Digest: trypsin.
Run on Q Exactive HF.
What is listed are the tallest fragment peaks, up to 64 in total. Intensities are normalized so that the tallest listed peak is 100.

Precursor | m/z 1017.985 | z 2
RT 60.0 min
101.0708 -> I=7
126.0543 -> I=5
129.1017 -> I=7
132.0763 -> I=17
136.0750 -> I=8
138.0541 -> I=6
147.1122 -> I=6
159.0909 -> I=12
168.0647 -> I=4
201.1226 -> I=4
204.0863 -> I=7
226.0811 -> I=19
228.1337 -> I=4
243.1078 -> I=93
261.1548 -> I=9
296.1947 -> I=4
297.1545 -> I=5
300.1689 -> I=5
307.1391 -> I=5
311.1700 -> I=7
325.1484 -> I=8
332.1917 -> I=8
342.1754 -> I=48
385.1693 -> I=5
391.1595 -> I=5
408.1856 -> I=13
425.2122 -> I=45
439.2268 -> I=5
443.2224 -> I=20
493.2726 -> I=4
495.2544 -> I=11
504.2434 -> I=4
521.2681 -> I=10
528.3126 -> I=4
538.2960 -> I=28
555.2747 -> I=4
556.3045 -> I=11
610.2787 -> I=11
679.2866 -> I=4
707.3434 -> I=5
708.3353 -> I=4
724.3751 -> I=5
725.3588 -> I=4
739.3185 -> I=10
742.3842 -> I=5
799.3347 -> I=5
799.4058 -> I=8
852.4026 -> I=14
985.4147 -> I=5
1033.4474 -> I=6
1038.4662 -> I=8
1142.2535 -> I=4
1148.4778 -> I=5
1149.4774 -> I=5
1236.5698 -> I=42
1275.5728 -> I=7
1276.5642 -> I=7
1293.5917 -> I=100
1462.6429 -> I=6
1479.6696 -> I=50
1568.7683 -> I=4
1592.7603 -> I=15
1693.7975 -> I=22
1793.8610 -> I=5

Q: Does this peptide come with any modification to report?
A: None.

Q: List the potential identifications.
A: NQVTLWGPTGEIEDYANK (good, 90%)

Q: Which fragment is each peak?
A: y1 at 147.11; y2 at 261.15; y3 at 332.19; y4 at 495.25; y5 at 610.28; y6 at 739.32; y7 at 852.40; y9 at 1038.47; y11 at 1236.57; y12 at 1293.59; y13 at 1479.67; y14 at 1592.76; y15 at 1693.80; b2 at 243.11; b3 at 342.18; b4 at 443.22; b5 at 556.30; b6 at 742.38; b7 at 799.41; y1-H2O at 129.10; y12-H2O at 1275.57; y12-NH3 at 1276.56; y13-NH3 at 1462.64; b2-NH3 at 226.08; b3-NH3 at 325.15; b4-H2O at 425.21; b5-H2O at 538.30; b6-H2O at 724.38; b6-NH3 at 725.36; a5 at 528.31; VT internal at 201.12; QV internal at 228.13; LW internal at 300.17; PTGE internal at 385.17; Imm-Q at 101.07; Imm-Y at 136.08; Imm-W at 159.09

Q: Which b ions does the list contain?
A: b2, b3, b4, b5, b6 and b7.

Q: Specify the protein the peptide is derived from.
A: Alpha-N-acetylglucosaminidase (LOC116304740, A0A6P8IWN3, Actinia tenebrosa), residues 666 to 683 (shared; other genes: 1).

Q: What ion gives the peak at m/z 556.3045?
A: The peak at m/z 556.3045 comes from b5, that is, the first 5 residues (NQVTL), charge 1+.

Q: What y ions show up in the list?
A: y1, y2, y3, y4, y5, y6, y7, y9, y11, y12, y13, y14 and y15.